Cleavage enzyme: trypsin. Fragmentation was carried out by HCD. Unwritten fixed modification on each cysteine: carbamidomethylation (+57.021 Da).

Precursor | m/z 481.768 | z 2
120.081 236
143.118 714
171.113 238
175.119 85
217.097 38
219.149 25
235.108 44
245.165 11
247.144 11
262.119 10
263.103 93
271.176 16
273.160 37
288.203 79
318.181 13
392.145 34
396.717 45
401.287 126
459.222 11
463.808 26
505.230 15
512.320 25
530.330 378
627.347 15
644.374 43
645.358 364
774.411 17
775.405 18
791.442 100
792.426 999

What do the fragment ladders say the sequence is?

The precursor at m/z 481.768, charge 2+, has a neutral mass of 961.521 Da.

y series, reading in from the C-terminus, initial value water plus a proton (19.018):
y1 175.119: +156.101 = R
y2 288.203: +113.084 = L/I
y3 401.287: +113.084 = L/I
y4 530.330: +129.043 = E
y5 645.358: +115.028 = maybe D
y6 792.426: +147.068 = F
Mass difference, last y ion to MH+: 170.10 = a gap that fits A + V, or G + L/I (order open)

b series from the N-terminal end, starting value H+ (1.007):
b2 171.113: +170.106 = a gap that fits A + V, or G + L/I (order open)
b3 318.181: +147.068 = F

Combined: [gap 170.106]F[gap 115.028]ELLR. These steps give only the mass of each gap. L = Leu or Ile.

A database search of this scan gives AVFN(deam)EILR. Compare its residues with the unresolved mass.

- AV: calculated 170.106, observed 170.106
- N(deam): calculated 115.027, observed 115.028
Calculated mass 961.523 Da; observed 961.521 Da.

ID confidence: 0.99
Peak labels: imm. F at 120.081, a2 at 143.118, b2 at 171.113, y1 at 175.119, VF-CO internal at 219.149, FN(deam)-CO internal at 235.108, VF internal at 247.144, FN(deam) internal at 263.103, y2-NH3 at 271.176, y2 at 288.203, b3 at 318.181, FN(deam)E internal at 392.145, y6++ at 396.717, y3 at 401.287, FN(deam)EI internal at 505.230, y4-H2O at 512.320, y4 at 530.330, y5-H2O at 627.347, y5 at 645.358, y6-H2O at 774.411, y6-NH3 at 775.405, y6 at 792.426